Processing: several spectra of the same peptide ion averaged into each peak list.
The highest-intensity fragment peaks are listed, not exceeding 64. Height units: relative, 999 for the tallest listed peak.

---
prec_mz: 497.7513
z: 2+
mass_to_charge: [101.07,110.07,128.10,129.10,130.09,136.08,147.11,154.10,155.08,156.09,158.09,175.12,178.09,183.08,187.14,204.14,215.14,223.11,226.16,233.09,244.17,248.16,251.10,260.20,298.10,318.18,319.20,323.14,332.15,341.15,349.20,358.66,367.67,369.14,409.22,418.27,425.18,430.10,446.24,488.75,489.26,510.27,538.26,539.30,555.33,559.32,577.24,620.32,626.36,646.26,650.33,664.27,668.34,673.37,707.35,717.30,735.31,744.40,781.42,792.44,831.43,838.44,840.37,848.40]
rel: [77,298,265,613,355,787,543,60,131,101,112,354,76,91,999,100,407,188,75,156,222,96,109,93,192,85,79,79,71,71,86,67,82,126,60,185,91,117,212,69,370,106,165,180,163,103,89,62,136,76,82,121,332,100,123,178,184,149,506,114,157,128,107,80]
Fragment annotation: y1 +K 147.11, y2 +L 260.20, y4 +SA 418.27, y5 +H 555.33, y6 +A 626.36, y7++ +A 349.20, b2 +Q[-17.0265]A 183.08, b3 +D 298.10, b4 +A 369.14, b6 +AH 577.24, b7 +S 664.27, b8 +A 735.31, b9 +L 848.40, y1-H2O 129.10, y1-NH3 130.09, b7-H2O 646.26, b8-H2O 717.30, a2 155.08, a4 341.15, parent-H2O++ 488.75, int HSAL 409.22, immonium H 110.07
ID: Q[-17.0265]ADAAHSALK
Probability: 99%
Elemental formula: C42H67N13O15; From protein: Uncharacterized protein YiaF (yiaF, P0ADK0)

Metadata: The sample was obtained from Escherichia coli. Fragmentation method: HCD.